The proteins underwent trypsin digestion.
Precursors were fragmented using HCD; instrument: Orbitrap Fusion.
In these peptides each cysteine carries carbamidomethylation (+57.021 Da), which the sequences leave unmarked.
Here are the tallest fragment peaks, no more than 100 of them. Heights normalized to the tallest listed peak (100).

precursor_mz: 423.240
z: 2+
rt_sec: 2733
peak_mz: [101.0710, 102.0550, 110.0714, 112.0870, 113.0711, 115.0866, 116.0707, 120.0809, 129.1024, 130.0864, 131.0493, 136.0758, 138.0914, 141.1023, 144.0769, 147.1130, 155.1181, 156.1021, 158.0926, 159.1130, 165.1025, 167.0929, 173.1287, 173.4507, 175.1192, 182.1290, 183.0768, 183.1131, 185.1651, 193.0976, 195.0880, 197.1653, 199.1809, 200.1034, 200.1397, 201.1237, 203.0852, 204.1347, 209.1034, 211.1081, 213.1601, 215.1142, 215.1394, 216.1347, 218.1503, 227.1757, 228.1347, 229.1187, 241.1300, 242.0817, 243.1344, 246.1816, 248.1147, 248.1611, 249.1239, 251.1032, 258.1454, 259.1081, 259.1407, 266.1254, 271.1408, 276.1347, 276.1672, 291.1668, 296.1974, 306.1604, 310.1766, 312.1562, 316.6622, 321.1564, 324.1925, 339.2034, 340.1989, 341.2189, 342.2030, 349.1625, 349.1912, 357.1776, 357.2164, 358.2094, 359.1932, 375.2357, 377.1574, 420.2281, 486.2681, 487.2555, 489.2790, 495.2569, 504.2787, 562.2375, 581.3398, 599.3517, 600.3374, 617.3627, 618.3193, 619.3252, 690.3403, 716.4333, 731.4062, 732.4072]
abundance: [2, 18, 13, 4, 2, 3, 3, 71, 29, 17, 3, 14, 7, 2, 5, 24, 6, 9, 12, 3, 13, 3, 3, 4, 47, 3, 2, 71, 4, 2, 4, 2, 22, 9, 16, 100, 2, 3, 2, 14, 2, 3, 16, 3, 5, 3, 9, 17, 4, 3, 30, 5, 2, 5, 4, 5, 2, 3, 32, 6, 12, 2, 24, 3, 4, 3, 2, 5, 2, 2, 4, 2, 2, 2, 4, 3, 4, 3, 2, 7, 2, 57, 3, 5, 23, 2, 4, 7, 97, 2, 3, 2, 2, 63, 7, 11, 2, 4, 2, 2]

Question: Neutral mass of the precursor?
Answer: The neutral mass is 844.465 Da, from (m/z − 1.00728) × 2.

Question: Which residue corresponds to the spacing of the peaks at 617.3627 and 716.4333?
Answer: With a residue mass of 99.0684, valine (V) matches the gap of 99.0706.

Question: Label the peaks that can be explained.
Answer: 175.1192 y1 +R, 276.1672 y2 +T, 375.2357 y3 +V, 504.2787 y4 +E, 617.3627 y5 +I, 716.4333 y6 +V, 229.1187 b2 +EV, 342.2030 b3 +I, 158.0926 y1-NH3, 259.1407 y2-NH3, 358.2094 y3-NH3, 486.2681 y4-H2O, 487.2555 y4-NH3, 599.3517 y5-H2O, 600.3374 y5-NH3, 211.1081 b2-H2O, 324.1925 b3-H2O, 102.0550 a1, 201.1237 a2, 185.1651 internal VI-CO, 213.1601 internal VI, 215.1394 internal IE-CO, 243.1344 internal IE, 112.0870 R-NH3 immonium

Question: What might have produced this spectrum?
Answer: EVIEVTR
Certainty: high

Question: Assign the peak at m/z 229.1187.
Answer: The ion observed at m/z 229.1187 is b2. It represents the first 2 residues (EV), charge 1+.

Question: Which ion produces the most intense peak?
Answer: m/z 201.1237 is a2: the first 2 residues (EV), charge 1+, minus CO.

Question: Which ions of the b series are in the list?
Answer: b2 and b3.

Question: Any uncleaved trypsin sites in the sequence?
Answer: None.